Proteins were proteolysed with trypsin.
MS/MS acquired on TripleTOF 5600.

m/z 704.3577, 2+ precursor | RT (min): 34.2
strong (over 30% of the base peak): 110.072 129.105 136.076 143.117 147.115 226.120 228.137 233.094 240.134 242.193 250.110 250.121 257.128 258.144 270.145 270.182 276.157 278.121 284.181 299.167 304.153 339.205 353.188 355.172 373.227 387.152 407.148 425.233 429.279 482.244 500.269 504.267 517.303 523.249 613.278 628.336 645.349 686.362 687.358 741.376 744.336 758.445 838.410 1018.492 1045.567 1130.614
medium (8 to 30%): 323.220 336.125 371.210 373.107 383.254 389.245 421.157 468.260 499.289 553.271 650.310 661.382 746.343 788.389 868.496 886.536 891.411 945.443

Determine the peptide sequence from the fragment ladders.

The precursor appears at m/z 704.3577 with charge 2+; its neutral mass is 1406.701 Da.

y series, reading in from the C-terminus, initial value water plus a proton (19.018):
y1 147.115: +128.097 = K
y2 276.157: +129.042 = E
y3 389.245: +113.088 = L/I
y4 517.303: +128.058 = Q
y5 645.349: +128.046 = Q
y6 758.445: +113.096 = L/I
y7 886.536: +128.091 = K
y9 1130.614: +244.078 = a gap consistent with D + E, or M(+15.99) + P
From the last y ion to the whole peptide (MH+): 277.09 = a gap consistent with N + Y

b series from the N-terminal end, starting value H+ (1.007):
b? 407.148: +406.141 = a gap, left open
b? 891.411: +484.263 = a gap, left open

The complement of y 1130.614 lies 129.05 from b 407.148: E
The complement of y 886.536 lies 115.03 from b 407.148: D

These singly charged ions give only part of the sequence: <277.09>EDKLQQLEK. Any L could be I.

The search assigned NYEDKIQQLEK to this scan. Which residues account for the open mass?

277.09: NY, 277.106 by calculation
The whole peptide comes to 1406.704 Da, against 1406.701 measured.

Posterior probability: 99%
Peak identities: y1 +K = 147.115, y2 +E = 276.157, y3 +L = 389.245, y4 +Q = 517.303, y5 +Q = 645.349, y6 +I = 758.445, y7 +K = 886.536, y9 +ED = 1130.614, b3 +NYE = 407.148, b7 = 891.411, y2-H2O = 258.144, y4-H2O = 499.289, y4-NH3 = 500.269, y5-NH3 = 628.336, y6-NH3(2+) = 371.210, b6-NH3 = 746.343, a2 = 250.121, immonium Y = 136.076